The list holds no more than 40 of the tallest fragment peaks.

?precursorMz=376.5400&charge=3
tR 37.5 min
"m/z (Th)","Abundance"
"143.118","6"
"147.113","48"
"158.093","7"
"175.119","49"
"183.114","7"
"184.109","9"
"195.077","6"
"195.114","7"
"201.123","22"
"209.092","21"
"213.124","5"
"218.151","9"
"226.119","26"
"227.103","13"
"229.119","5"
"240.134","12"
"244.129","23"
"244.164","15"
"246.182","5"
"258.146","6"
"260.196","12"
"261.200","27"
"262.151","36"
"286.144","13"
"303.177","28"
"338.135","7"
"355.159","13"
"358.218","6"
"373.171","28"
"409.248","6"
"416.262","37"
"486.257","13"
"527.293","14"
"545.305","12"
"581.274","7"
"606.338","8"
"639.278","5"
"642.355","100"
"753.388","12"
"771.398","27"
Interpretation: LDKEPEIQR
P(correct): 99%
Modifications: none; Chemical formula: C48H82N14O17; Bond coverage: 7 of 8; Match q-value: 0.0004; Protein match: Peroxisomal acyl-coenzyme A oxidase 2 (Acox2, P97562); Organism: Rattus norvegicus; Order not shown by the fragments: L1-D2
Peaks accounted for:
ion	m/z
y5	642.355
y1	175.119
y3	416.262
y2	303.177
internal-DKE	373.171
y6	771.398
internal-DK	244.129
a2	201.123
internal-EP-H2O	209.092
y4-H2O	527.293
b4	486.257
internal-DKE-H2O	355.159
internal-EP	227.103
y4	545.305
y6-H2O	753.388
internal-KE-H2O	240.134
y1-NH3	158.093
internal-KE	258.146
b2	229.119

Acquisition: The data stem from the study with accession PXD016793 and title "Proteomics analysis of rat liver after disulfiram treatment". The sample originates from Rattus norvegicus. Recorded for this sample: strain: Sprague-Dawley; material: liver; treatment: none (standard diet alone); dose: 0 mg/kg body weight; medium: standard diet; time: 12 weeks. Cleaved with trypsin. These are HCD spectra acquired on Q Exactive.